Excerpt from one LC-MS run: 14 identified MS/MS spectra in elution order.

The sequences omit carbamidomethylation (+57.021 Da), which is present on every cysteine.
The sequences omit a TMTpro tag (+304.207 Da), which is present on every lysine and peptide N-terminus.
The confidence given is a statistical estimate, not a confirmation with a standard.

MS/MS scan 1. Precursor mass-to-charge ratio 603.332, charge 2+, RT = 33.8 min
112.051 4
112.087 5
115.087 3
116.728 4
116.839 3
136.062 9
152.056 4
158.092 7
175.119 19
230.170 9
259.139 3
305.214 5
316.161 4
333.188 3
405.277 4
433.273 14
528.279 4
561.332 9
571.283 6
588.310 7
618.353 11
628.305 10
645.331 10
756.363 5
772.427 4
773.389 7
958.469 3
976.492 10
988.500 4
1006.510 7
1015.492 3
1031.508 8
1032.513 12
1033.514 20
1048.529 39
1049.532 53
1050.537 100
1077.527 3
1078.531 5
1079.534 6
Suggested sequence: QQGPGTGTR - 99%
Ions assigned: [(175.12, "y1"), (433.27, "b1"), (618.35, "b3"), (645.33, "y7"), (628.31, "y7-NH3"), (561.33, "b2"), (158.09, "y1-NH3"), (773.39, "y8"), (588.31, "y6"), (571.28, "y6-NH3"), (305.21, "intact tag"), (112.09, "imm(R-NH3)"), (756.36, "y8-NH3"), (405.28, "a1"), (316.16, "y3-NH3"), (772.43, "b5"), (259.14, "y2-NH3"), (333.19, "y3")]

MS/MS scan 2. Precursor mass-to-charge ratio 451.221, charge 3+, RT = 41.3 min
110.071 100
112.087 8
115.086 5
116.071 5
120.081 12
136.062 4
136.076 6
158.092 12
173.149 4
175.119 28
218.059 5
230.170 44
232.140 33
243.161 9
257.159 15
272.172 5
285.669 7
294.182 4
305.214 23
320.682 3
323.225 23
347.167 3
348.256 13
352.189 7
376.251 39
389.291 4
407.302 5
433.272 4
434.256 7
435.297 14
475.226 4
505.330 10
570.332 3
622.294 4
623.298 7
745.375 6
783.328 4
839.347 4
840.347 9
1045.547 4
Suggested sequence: AHGCFQDGR - 99%
Ions assigned: [(110.07, "imm(H)"), (376.25, "b1"), (232.14, "y2"), (175.12, "y1"), (305.21, "intact tag"), (257.16, "b2 2+"), (348.26, "a1"), (120.08, "imm(F)"), (158.09, "y1-NH3"), (112.09, "imm(R-NH3)"), (285.67, "b3 2+"), (218.06, "internal-GC"), (839.35, "y7"), (475.23, "y4"), (622.29, "y5"), (570.33, "b3"), (347.17, "y3")]

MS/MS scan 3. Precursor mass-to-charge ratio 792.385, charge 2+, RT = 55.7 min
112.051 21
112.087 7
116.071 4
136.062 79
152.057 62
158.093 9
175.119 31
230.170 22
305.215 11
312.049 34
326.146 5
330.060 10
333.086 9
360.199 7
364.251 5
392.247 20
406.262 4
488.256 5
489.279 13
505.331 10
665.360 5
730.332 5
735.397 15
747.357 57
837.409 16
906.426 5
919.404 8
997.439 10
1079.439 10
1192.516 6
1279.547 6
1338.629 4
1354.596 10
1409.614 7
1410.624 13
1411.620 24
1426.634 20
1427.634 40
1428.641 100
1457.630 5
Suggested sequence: SICGDCVQGQR - 99%
Ions assigned: [(747.36, "y6"), (175.12, "y1"), (392.25, "b1"), (837.41, "b5"), (305.22, "intact tag"), (1079.44, "y9"), (997.44, "b6"), (505.33, "b2"), (333.09, "internal-CGD"), (158.09, "y1-NH3"), (919.40, "y8"), (112.09, "imm(R-NH3)"), (360.20, "y3"), (1192.52, "y10"), (665.36, "b3"), (488.26, "y4"), (364.25, "a1"), (730.33, "y6-NH3")]

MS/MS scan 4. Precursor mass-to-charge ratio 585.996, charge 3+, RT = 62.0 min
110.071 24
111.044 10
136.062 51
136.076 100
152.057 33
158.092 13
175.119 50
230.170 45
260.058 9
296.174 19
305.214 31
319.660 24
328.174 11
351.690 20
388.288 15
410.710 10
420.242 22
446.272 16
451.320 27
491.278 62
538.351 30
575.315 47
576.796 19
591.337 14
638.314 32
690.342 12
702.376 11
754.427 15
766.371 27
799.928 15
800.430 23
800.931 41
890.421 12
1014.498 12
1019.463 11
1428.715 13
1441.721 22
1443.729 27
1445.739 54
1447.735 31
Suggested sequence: KEAEDELSAR - 99%
Ions assigned: [(175.12, "y1"), (575.32, "y5"), (305.21, "intact tag"), (446.27, "y4"), (591.34, "b5 2+"), (158.09, "y1-NH3"), (890.42, "y8"), (690.34, "y6"), (1019.46, "y9")]

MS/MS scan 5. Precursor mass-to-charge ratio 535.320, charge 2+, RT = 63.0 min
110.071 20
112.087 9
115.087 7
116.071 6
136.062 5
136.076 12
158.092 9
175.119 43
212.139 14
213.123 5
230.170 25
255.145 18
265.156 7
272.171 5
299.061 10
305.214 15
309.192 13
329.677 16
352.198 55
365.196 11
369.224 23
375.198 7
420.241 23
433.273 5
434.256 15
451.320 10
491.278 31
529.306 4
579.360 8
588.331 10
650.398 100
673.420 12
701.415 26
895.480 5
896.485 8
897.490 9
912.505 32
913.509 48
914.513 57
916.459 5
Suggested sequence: DAPLPPR - 99%
Ions assigned: [(650.40, "y6"), (352.20, "y3-NH3"), (175.12, "y1"), (491.28, "b2"), (701.42, "b4"), (369.22, "y3"), (420.24, "b1"), (255.15, "y2-NH3"), (305.21, "intact tag"), (673.42, "a4"), (588.33, "b3"), (112.09, "imm(R-NH3)"), (158.09, "y1-NH3"), (579.36, "y5"), (272.17, "y2")]

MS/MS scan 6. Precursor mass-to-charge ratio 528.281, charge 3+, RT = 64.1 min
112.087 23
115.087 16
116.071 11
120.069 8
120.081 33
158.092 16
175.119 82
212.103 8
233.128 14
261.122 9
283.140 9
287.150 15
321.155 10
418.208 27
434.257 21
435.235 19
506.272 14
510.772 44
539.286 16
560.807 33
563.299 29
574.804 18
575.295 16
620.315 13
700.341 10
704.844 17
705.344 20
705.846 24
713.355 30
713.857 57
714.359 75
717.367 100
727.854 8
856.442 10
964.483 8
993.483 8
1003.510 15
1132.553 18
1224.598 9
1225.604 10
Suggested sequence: EEFRPNAPYR - 99%
Ions assigned: [(717.37, "y6"), (175.12, "y1"), (510.77, "y8 2+"), (120.08, "imm(F)"), (563.30, "b2"), (418.21, "y3-NH3"), (112.09, "imm(R-NH3)"), (434.26, "b1"), (435.24, "y3"), (1132.55, "y9-NH3"), (574.80, "b7 2+"), (575.30, "y9 2+"), (158.09, "y1-NH3"), (539.29, "b6 2+"), (1003.51, "y8-NH3"), (233.13, "internal-PY-CO"), (506.27, "y4"), (620.32, "y5"), (700.34, "y6-NH3"), (856.44, "y7-NH3"), (321.16, "y2-NH3"), (283.14, "internal-PNA"), (261.12, "internal-PY"), (212.10, "internal-PN")]

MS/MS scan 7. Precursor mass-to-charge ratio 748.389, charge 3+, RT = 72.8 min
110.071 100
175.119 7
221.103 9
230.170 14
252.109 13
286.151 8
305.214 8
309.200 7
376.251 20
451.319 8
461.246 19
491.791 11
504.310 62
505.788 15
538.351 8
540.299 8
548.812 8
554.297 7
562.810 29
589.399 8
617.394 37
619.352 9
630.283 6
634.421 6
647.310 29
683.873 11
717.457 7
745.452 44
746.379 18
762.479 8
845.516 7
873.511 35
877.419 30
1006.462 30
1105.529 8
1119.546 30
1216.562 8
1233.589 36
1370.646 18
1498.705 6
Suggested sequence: AQLQQHNLEMVGEGTRQ - 99%
Ions assigned: [(110.07, "imm(H)"), (504.31, "b2"), (745.45, "b4"), (617.39, "b3"), (1233.59, "y11"), (873.51, "b5"), (1006.46, "y9"), (877.42, "y8"), (1119.55, "y10"), (647.31, "y6"), (562.81, "b7 2+"), (376.25, "b1"), (461.25, "y4"), (1370.65, "y12"), (746.38, "y7"), (505.79, "b6 2+"), (252.11, "internal-HN"), (683.87, "b9 2+"), (619.35, "b8 2+"), (1216.56, "y11-NH3"), (589.40, "a3"), (286.15, "y2-NH3"), (305.21, "intact tag"), (845.52, "a5"), (554.30, "b7-NH3 2+"), (717.46, "a4"), (1498.71, "y13"), (630.28, "y6-NH3")]

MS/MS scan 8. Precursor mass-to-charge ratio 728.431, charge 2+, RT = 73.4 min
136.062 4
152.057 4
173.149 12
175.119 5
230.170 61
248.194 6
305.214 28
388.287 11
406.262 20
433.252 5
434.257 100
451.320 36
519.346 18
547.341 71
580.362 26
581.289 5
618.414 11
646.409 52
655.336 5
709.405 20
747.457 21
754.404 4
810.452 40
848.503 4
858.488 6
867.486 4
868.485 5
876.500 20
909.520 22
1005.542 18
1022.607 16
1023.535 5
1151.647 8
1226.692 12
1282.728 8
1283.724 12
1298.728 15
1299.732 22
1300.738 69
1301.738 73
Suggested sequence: EIVTEEK - 99%
Ions assigned: [(434.26, "b1"), (547.34, "b2"), (646.41, "b3"), (810.45, "y4"), (451.32, "y1"), (305.21, "intact tag"), (580.36, "y2"), (909.52, "y5"), (747.46, "b4"), (876.50, "b5"), (709.41, "y3"), (406.26, "a1"), (1005.54, "b6"), (519.35, "a2"), (1022.61, "y6"), (618.41, "a3"), (858.49, "b5-H2O"), (848.50, "a5")]

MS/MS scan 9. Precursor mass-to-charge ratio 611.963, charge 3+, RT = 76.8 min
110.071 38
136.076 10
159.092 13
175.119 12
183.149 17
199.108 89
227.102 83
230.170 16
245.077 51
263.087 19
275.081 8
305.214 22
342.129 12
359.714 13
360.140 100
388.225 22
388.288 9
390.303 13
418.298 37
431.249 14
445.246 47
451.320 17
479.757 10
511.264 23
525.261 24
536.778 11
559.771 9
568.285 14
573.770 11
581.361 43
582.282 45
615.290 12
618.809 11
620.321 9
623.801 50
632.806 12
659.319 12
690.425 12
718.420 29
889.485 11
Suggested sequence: IYHGNCNTPIPED - 99%
Ions assigned: [(360.14, "y3"), (199.11, "internal-TP"), (227.10, "internal-PE"), (245.08, "y2-H2O"), (623.80, "b8-H2O 2+"), (445.25, "b5 2+"), (582.28, "b7 2+"), (581.36, "b2"), (110.07, "imm(H)"), (418.30, "b1"), (718.42, "b3"), (525.26, "b6 2+"), (305.21, "intact tag"), (388.23, "b4 2+"), (263.09, "y2"), (359.71, "b3 2+"), (390.30, "a1"), (690.43, "a3"), (632.81, "b8 2+"), (342.13, "y3-H2O"), (573.77, "b7-NH3 2+"), (889.49, "b5"), (136.08, "imm(Y)"), (275.08, "internal-NC")]

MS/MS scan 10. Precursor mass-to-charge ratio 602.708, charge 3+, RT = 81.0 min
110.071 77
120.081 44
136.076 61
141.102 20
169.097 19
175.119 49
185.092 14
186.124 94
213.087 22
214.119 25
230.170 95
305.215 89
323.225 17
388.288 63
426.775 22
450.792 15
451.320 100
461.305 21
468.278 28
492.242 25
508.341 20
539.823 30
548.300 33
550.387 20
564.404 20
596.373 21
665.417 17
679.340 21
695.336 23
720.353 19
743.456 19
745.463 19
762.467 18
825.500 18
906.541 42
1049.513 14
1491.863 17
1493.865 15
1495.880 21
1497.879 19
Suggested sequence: YKPNMIK - 95%
Ions assigned: [(451.32, "y1"), (305.22, "intact tag"), (136.08, "imm(Y)"), (906.54, "y5"), (468.28, "b1"), (564.40, "y2"), (450.79, "b2 2+")]

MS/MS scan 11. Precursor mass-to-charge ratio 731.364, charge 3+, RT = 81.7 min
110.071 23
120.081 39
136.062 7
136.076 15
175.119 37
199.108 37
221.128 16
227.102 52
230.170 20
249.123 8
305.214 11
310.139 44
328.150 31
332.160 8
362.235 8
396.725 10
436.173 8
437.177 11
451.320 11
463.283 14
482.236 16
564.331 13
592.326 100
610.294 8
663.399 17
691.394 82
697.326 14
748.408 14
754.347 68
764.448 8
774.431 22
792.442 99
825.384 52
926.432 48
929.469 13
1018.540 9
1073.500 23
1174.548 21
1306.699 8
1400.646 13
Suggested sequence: GTEVTPETFTAGSQGSYR - 99%
Ions assigned: [(592.33, "b3"), (792.44, "b5"), (691.39, "b4"), (754.35, "y7"), (227.10, "internal-PE"), (825.38, "y8"), (926.43, "y9"), (310.14, "internal-TPE-H2O"), (120.08, "imm(F)"), (175.12, "y1"), (199.11, "internal-TP"), (328.15, "internal-TPE"), (1073.50, "y10"), (774.43, "b5-H2O"), (1174.55, "y11"), (663.40, "a4"), (482.24, "y4"), (221.13, "internal-TF-CO"), (136.08, "imm(Y)"), (463.28, "b2"), (697.33, "y6"), (564.33, "a3"), (1400.65, "y13"), (305.21, "intact tag"), (1018.54, "b7"), (610.29, "y5"), (764.45, "a5"), (249.12, "internal-TF"), (362.24, "b1")]

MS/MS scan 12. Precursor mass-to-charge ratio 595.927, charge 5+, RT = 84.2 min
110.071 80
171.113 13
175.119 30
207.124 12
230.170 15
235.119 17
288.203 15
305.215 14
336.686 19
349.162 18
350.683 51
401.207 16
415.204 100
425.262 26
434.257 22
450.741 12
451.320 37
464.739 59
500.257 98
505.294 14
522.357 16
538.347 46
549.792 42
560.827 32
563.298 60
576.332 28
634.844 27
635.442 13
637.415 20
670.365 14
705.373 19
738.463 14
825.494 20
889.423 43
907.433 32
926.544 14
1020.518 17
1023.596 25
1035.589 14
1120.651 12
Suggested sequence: EEHEVAVLGAPHNPAPPTSTVIHIR - 99%
Ions assigned: [(415.20, "b4 2+"), (500.26, "b6 2+"), (110.07, "imm(H)"), (563.30, "b2"), (464.74, "b5 2+"), (350.68, "b3 2+"), (538.35, "y4"), (549.79, "b7 2+"), (560.83, "y10 2+"), (175.12, "y1"), (634.84, "b9 2+"), (425.26, "y3"), (1023.60, "y9"), (434.26, "b1"), (825.49, "y7"), (637.42, "y5"), (349.16, "internal-PHN"), (235.12, "internal-PH"), (288.20, "y2"), (926.54, "y8"), (738.46, "y6"), (305.22, "intact tag"), (670.37, "b10 2+"), (171.11, "internal-VA"), (207.12, "internal-PH-CO"), (1120.65, "y10")]

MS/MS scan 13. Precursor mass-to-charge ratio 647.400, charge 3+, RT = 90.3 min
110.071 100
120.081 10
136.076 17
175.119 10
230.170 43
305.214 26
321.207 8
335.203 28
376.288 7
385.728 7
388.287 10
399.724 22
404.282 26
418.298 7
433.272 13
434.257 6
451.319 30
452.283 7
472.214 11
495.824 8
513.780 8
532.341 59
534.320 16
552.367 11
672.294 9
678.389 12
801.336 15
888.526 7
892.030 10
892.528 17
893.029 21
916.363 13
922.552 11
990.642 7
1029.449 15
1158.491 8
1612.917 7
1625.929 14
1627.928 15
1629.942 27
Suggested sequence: FSRPLLPATTTK - 90%
Ions assigned: [(451.32, "y1"), (305.21, "intact tag"), (678.39, "b3-NH3"), (922.55, "y6"), (552.37, "y2"), (120.08, "imm(F)"), (888.53, "b5-NH3"), (452.28, "b1")]

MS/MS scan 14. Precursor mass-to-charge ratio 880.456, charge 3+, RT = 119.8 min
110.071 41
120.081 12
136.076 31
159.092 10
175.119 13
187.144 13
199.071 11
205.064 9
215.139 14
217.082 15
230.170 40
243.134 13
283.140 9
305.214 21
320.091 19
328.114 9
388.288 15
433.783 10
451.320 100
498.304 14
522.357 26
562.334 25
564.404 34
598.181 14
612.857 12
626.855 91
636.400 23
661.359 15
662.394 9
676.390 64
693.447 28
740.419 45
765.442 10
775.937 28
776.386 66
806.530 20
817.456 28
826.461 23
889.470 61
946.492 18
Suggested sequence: GNANDIGM[Oxidation]DYDYALLELK - 90%
Ions assigned: [(451.32, "y1"), (776.39, "b5"), (889.47, "b6"), (564.40, "y2"), (136.08, "imm(Y)"), (693.45, "y3"), (305.21, "intact tag"), (806.53, "y4"), (320.09, "internal-GM[Oxidation]D"), (946.49, "b7"), (661.36, "b4")]

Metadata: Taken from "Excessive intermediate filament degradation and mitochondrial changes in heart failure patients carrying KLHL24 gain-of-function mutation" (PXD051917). Species: Homo sapiens. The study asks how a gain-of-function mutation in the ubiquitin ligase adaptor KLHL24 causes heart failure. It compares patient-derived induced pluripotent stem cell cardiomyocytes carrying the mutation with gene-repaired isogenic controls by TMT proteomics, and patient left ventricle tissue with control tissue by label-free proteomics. Proteolysis was carried out with trypsin. Precursors were fragmented using HCD; instrument: Orbitrap Exploris 480.